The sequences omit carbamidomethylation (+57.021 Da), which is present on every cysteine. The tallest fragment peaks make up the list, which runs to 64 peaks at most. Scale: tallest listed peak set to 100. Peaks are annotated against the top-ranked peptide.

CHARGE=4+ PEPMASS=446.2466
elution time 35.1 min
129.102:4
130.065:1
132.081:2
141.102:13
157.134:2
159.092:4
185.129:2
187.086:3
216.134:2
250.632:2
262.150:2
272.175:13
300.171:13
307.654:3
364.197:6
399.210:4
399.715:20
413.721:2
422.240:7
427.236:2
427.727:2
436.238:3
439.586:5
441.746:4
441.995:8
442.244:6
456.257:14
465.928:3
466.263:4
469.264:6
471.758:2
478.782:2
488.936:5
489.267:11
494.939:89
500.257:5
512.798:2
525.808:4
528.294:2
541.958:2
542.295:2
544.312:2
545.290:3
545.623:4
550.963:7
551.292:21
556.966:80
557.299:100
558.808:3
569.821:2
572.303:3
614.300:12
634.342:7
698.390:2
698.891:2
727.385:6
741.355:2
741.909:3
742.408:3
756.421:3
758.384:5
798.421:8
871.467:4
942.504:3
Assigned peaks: 262.150 -> y(2); 399.210 -> y(3); 500.257 -> y(4); 250.632 -> y(4)^2+; 614.300 -> y(5); 307.654 -> y(5)^2+; 727.385 -> y(6); 364.197 -> y(6)^2+; 798.421 -> y(7); 399.715 -> y(7)^2+; 456.257 -> y(8)^2+; 512.798 -> y(9)^2+; 569.821 -> y(10)^2+; 634.342 -> y(11)^2+; 698.390 -> y(12)^2+; 465.928 -> y(12)^3+; 741.909 -> y(13)^2+; 494.939 -> y(13)^3+; 556.966 -> y(14)^3+; 300.171 -> b(2); 758.384 -> b(6); 871.467 -> b(7); 436.238 -> b(7)^2+; 528.294 -> b(9)^2+; 741.355 -> b(6)-NH3; 427.236 -> b(7)-H2O^2+; 427.727 -> b(7)-NH3^2+; 272.175 -> a(2); 441.746 -> precursor-H2O^4+; 441.995 -> precursor-NH3^4+; 157.134 -> int. LA-CO; 185.129 -> int. LA; 216.134 -> int. SK; 159.092 -> immonium W; 442.244 -> precursor-NH3^4+ iso1; 466.263 -> y(12)^3+ iso1; 557.299 -> y(14)^3+ iso1; 698.891 -> y(12)^2+ iso1; 742.408 -> y(13)^2+ iso1
Suggested sequence: IWSKENLLALNTHSR
Chance of being right: 0.99
Not ruled out: n/a
Modified residues: none; Formula: C79H128N24O23; Calculated mass: 1780.9584 Da; Share of listed intensity explained: 79%; Backbone bonds with an ion: 13 of 14; Precursor neutral mass: 1780.957 Da

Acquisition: Sample conditions: run type: standard. The fragments were produced by HCD. The sample consists of synthetic peptides.